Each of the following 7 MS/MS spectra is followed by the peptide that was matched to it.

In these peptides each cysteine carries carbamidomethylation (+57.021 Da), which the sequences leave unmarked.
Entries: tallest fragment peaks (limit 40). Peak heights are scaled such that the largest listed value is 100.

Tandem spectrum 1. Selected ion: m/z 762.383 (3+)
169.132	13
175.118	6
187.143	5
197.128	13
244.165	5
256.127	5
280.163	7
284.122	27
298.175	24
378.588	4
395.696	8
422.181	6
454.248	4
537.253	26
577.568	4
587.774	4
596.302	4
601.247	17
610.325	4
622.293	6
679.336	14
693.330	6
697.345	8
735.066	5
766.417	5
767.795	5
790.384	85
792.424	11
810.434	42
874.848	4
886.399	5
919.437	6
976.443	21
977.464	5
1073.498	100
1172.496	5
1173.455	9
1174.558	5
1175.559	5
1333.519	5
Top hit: (+43.01)-MTQTPLSLPVTPGEPASISCR, probability 0.90
Theoretical neutral mass: 2284.1192 Da
Explained peaks: 169.132 PV-CO internal; 175.118 y(1); 197.128 PV internal; 256.127 TPG internal; 280.163 PLS-H2O internal; 284.122 PGE internal; 298.175 PLS internal; 395.696 y(7) 2+; 422.181 y(3); 537.253 y(10) 2+; 587.774 y(11) 2+; 622.293 y(5); 693.330 y(6); 790.384 y(7); 919.437 y(8); 976.443 y(9); 1073.498 y(10); 1174.558 y(11); 1175.559 y(11) M+1

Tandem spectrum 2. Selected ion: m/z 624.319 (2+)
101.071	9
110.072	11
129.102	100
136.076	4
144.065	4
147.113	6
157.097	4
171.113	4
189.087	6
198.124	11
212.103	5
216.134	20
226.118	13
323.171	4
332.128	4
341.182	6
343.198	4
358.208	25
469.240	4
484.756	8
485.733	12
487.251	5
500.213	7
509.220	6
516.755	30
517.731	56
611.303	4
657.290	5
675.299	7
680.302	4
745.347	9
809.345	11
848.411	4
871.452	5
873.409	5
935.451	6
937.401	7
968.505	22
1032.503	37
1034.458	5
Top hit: SKPSM(+15.99)TLEPNK, probability 0.99
Theoretical neutral mass: 1246.6227 Da | From protein: CD276 antigen (CD276, Q5ZPR3) | Species: Homo sapiens
Explained peaks: 129.102 y(1)-H2O; 147.113 y(1); 198.124 b(2)-H2O; 216.134 b(2); 332.128 PSM(+15.99) internal; 341.182 y(3)-NH3; 358.208 y(3); 469.240 y(4)-H2O; 484.756 y(9)-CH4SO 2+; 485.733 b(9)-NH3 2+; 487.251 y(4); 516.755 y(9) 2+; 675.299 PSM(+15.99)TLE internal; 848.411 y(7); 871.452 y(8)-CH4SO; 873.409 b(8)-NH3; 935.451 y(8); 968.505 y(9)-CH4SO; 1032.503 y(9)

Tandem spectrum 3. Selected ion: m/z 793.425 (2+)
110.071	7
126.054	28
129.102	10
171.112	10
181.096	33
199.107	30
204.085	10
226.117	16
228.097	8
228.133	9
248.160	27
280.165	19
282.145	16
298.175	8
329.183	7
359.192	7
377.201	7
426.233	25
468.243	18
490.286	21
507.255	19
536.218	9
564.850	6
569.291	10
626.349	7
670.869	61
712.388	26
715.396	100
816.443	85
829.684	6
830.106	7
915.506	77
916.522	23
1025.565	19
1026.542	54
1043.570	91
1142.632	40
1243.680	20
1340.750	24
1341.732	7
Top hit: GSTPTVQVTPQLETK, probability 0.99
Theoretical neutral mass: 1584.8359 Da | From protein: Basement membrane-specific heparan sulfate proteoglycan core protein (HSPG2, P98160) | Location: 3397-3411 | Species: Homo sapiens
Explained peaks: 129.102 y(1)-H2O; 171.112 TP-CO internal; 181.096 TP-H2O internal; 199.107 TP internal; 226.117 PQ internal; 228.097 b(3)-H2O; 228.133 VQ internal; 248.160 y(2); 280.165 PTV-H2O internal; 298.175 PTV internal; 329.183 TVQ internal; 359.192 y(3)-H2O; 377.201 y(3); 426.233 PTVQ internal; 468.243 PQLE internal; 490.286 y(4); 569.291 PQLET internal; 626.349 PTVQVT internal; 670.869 y(12) 2+; 712.388 y(13)-H2O 2+; 715.396 y(6); 816.443 y(7); 915.506 y(8); 1025.565 y(9)-H2O; 1026.542 y(9)-NH3; 1043.570 y(9); 1142.632 y(10); 1243.680 y(11); 1340.750 y(12)

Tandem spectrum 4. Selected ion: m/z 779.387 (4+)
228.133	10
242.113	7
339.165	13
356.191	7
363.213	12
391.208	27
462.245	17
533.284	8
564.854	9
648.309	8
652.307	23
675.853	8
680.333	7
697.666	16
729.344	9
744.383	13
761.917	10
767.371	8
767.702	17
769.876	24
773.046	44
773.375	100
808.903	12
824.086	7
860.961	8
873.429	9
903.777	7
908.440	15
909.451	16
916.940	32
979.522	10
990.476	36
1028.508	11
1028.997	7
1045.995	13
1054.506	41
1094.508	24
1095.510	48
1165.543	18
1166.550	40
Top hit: (+43.01)-PGALNQRQVQFSEEHWVHESGRPVQR, probability 0.90
Theoretical neutral mass: 3113.5292 Da | From protein: Basement membrane-specific heparan sulfate proteoglycan core protein (HSPG2, P98160) | Location: 654-679 | Species: Homo sapiens
Explained peaks: 356.191 LNQ internal; 533.284 y(9) 2+; 675.853 y(11) 2+; 744.383 y(12) 2+; 808.903 y(13) 2+; 873.429 y(14) 2+; 916.940 y(15) 2+; 990.476 y(16) 2+; 1045.995 y(17)-NH3 2+; 1054.506 y(17) 2+

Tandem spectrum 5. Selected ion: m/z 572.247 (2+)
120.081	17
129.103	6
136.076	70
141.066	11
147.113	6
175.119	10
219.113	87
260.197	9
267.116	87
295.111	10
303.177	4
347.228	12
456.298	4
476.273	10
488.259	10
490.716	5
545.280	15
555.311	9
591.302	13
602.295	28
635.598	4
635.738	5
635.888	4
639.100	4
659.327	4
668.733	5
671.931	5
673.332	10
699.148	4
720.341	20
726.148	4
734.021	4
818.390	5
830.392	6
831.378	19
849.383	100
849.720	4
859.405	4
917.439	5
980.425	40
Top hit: YMEEDESLK, probability 0.99
Theoretical neutral mass: 1142.4802 Da | From protein: Uncharacterized protein C8orf34 (C8orf34, Q49A92) | Location: 482-490 | Species: Homo sapiens
Explained peaks: 129.103 y(1)-H2O; 136.076 immonium Y; 147.113 y(1); 260.197 y(2); 267.116 a(2); 295.111 b(2); 347.228 y(3); 476.273 y(4); 490.716 y(8) 2+; 591.302 y(5); 720.341 y(6); 831.378 y(7)-H2O; 849.383 y(7); 980.425 y(8)

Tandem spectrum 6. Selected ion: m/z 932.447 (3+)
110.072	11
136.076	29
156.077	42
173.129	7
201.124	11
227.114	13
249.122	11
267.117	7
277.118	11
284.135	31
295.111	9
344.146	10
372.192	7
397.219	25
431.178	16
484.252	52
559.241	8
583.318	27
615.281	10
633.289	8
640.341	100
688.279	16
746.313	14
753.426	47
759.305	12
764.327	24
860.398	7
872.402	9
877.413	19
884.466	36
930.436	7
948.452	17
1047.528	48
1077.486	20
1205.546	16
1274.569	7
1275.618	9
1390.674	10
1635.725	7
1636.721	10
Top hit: EFIDQMLAEGASLDDIYMIGVSLGAH, probability 0.99
Theoretical neutral mass: 2794.3194 Da | From protein: Lipase member H (LIPH, Q8WWY8) | Location: 133-158 | Species: Homo sapiens
Explained peaks: 110.072 immonium H; 136.076 immonium Y; 156.077 y(1); 173.129 SL-CO internal; 201.124 SL internal; 227.114 y(2); 249.122 a(2); 267.117 YM-CO internal; 277.118 b(2); 284.135 y(3); 295.111 YM internal; 344.146 LDD internal; 372.192 b(3)-H2O; 397.219 y(4); 431.178 SLDD internal; 484.252 y(5); 583.318 y(6); 615.281 b(5)-H2O; 633.289 b(5); 640.341 y(7); 746.313 b(6)-H2O; 753.426 y(8); 764.327 b(6); 877.413 b(7); 884.466 y(9); 930.436 b(8)-H2O; 948.452 b(8); 1047.528 y(10); 1077.486 b(9); 1205.546 b(11); 1274.569 b(12)-H2O; 1390.674 y(13); 1635.725 b(15); 1636.721 b(15) M+1

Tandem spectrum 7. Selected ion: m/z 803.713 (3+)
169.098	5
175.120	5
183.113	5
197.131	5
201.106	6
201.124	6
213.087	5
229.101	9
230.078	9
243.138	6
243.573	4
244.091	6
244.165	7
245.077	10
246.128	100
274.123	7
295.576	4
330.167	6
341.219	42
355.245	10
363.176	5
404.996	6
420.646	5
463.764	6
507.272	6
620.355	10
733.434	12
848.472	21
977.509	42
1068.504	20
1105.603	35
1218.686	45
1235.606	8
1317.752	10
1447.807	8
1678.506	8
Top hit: CLNDDDETEVLKEDIIQGFR, probability 0.99
Theoretical neutral mass: 2408.1166 Da | From protein: X-ray repair cross-complementing protein 5 (XRCC5, P13010) | Location: 296-315 | Species: Homo sapiens
Explained peaks: 175.120 y(1); 230.078 ND internal; 245.077 DE internal; 246.128 a(2); 274.123 b(2); 330.167 TEV internal; 507.272 y(4); 620.355 y(5); 733.434 y(6); 848.472 y(7); 977.509 y(8); 1068.504 y(18) 2+; 1105.603 y(9); 1218.686 y(10); 1317.752 y(11)

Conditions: The sample derives from Homo sapiens. Spectra were acquired by HCD fragmentation.